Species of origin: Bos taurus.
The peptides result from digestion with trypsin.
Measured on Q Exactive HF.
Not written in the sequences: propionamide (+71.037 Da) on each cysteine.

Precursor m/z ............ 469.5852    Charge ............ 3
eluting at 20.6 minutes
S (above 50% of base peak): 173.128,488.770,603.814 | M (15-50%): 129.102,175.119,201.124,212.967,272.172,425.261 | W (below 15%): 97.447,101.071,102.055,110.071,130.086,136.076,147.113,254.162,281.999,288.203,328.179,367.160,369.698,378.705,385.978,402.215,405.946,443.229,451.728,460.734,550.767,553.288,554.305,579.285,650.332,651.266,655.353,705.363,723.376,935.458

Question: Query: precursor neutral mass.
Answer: Mass (neutral) 1405.734 Da, computed as (m/z − 1.00728) × 3.

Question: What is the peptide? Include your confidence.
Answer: TVTEPRPPQEPR, 0.99

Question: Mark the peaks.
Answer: 101.071 -> immonium Q, 102.055 -> immonium E, 173.128 -> a2, 175.119 -> y1, 201.124 -> b2, 254.162 -> y2-H2O, 272.172 -> y2, 488.770 -> y8++, 553.288 -> y9++, 603.814 -> y10++, 705.363 -> y6-H2O, 723.376 -> y6

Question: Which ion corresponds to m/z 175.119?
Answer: m/z 175.119, ion y1, the last residue (R), charge 1+.